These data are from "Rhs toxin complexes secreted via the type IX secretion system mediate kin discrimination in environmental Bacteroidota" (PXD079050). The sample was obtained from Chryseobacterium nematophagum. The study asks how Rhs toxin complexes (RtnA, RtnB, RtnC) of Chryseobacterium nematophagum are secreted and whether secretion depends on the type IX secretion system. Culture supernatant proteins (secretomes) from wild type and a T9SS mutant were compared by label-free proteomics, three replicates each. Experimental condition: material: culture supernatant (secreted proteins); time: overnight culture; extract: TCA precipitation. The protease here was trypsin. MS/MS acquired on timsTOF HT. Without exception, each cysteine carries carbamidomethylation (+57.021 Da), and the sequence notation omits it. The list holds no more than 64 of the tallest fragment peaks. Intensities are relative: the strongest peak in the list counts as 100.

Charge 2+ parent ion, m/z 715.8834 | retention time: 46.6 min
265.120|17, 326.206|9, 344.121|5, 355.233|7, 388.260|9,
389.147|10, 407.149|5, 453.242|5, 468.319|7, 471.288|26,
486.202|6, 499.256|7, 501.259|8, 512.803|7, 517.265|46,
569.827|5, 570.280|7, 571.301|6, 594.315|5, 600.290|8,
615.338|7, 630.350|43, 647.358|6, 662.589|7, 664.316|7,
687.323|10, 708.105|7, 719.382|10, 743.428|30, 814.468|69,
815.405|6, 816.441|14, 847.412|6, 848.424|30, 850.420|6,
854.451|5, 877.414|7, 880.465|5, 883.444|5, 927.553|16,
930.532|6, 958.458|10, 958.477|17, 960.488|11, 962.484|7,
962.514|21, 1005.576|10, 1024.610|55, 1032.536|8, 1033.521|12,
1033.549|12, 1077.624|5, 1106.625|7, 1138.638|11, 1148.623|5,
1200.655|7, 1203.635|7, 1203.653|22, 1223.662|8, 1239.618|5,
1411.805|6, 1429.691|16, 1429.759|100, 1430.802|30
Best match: EYNPIAILPGTDK
P(correct): 70%
Runners-up: EYNPLAILPGTDK [30%]
Ion assignments under the best match:
  814.47 y8
  1024.61 y10
  517.27 y5
  630.35 y6
  743.43 y7
  265.12 a2
  927.55 y9
  1138.64 y11
  389.15 b3-H2O
  512.80 y10 2+
  499.26 y5-H2O
  486.20 b4-H2O
  569.83 y11 2+
  407.15 b3